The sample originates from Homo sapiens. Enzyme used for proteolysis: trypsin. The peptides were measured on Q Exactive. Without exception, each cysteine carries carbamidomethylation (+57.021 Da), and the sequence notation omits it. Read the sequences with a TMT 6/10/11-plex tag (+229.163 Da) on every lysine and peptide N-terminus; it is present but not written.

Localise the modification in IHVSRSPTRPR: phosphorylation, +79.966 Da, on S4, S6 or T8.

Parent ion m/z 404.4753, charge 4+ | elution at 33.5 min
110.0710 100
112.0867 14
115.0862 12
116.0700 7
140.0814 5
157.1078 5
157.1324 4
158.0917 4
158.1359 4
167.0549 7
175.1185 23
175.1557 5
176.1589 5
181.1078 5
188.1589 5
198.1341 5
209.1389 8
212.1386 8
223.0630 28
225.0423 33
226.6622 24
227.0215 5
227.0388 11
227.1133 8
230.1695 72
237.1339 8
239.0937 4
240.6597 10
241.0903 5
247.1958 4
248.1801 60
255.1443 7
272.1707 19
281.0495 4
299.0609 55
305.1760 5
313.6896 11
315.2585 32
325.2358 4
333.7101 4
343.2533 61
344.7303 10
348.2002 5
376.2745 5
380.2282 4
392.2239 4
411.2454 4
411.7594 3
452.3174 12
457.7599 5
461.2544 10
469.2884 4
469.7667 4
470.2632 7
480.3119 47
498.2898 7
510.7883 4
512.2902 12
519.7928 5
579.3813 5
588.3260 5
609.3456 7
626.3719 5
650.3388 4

What is seen for b4^2 at 333.7101 and b5^2 at 411.7594 fits S6 and does not fit S4. The site that agrees with y5^2 at 313.6896 and y5 at 626.3719 is S6 and not T8. Localized to S6: IHVSRS(+79.97)PTRPR.

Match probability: 98%
Assigned peaks: H immonium 110.0710 | whole tag 230.1695 | b1 343.2533 | b2 480.3119 | a1 315.2585 | y1 175.1185 | y2 272.1707 | R-NH3 immonium 112.0867 | y4-NH3 512.2902 | a2 452.3174 | y5^2 313.6896 | b2^2 240.6597 | internal HV 237.1339 | internal HV-CO 209.1389 | y5-NH3 609.3456 | y2-NH3 255.1443 | y5-NH3^2 305.1760 | y6-H3PO4^2 348.2002 | y1-H2O 157.1078 | y5 626.3719 | b3 579.3813 | y1-NH3 158.0917 | b4^2 333.7101 | y3-NH3 411.2454 | y8-H3PO4^2 469.7667 | b5^2 411.7594